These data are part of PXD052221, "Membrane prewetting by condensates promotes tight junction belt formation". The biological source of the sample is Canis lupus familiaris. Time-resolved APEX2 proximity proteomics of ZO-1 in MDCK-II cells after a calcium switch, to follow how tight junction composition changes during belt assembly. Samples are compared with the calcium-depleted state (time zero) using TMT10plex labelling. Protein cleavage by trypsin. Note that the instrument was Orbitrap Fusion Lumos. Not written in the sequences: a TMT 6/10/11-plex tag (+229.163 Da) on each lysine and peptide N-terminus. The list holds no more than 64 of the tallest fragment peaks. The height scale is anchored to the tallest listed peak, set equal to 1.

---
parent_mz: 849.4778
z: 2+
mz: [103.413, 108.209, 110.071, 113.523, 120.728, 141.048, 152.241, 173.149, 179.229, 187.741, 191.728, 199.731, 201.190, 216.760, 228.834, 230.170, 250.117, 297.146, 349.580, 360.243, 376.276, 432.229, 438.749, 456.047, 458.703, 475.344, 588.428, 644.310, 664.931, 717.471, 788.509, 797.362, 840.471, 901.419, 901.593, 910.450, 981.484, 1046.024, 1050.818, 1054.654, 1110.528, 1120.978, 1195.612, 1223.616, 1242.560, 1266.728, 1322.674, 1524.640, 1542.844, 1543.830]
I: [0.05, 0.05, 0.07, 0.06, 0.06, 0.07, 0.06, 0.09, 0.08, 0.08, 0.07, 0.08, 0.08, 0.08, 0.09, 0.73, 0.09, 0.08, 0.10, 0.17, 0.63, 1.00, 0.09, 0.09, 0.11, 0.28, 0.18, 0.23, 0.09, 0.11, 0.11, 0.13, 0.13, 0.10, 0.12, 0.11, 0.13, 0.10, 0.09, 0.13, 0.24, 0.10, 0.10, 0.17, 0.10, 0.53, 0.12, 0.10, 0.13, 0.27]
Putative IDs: {"SDPDH(+15.99)LAELVK": 0.90}
Mods: oxidation on H5 | Elemental formula: C69[13C]8H126N16[15N]2O24 | Error: +0.5 ppm | Backbone bonds with an ion: 8 of 10 | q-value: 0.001 | Taxon: Canis lupus | Precursor neutral mass: 1696.941 Da | Order not shown by the fragments: S1-D2, P3-D4
Explained peaks:
| m/z | ion |
|---|---|
| 110.07 | imm H |
| 230.17 | whole tag |
| 376.28 | y1 |
| 432.23 | b2 |
| 475.34 | y2 |
| 588.43 | y3 |
| 644.31 | b4 |
| 717.47 | y4 |
| 788.51 | y5 |
| 797.36 | b5 |
| 840.47 | p-H2O^2+ |
| 901.59 | y6 |
| 910.45 | b6 |
| 981.48 | b7 |
| 1054.65 | y7 |
| 1110.53 | b8 |
| 1195.61 | a9 |
| 1223.62 | b9 |
| 1266.73 | y9 |
| 1322.67 | b10 |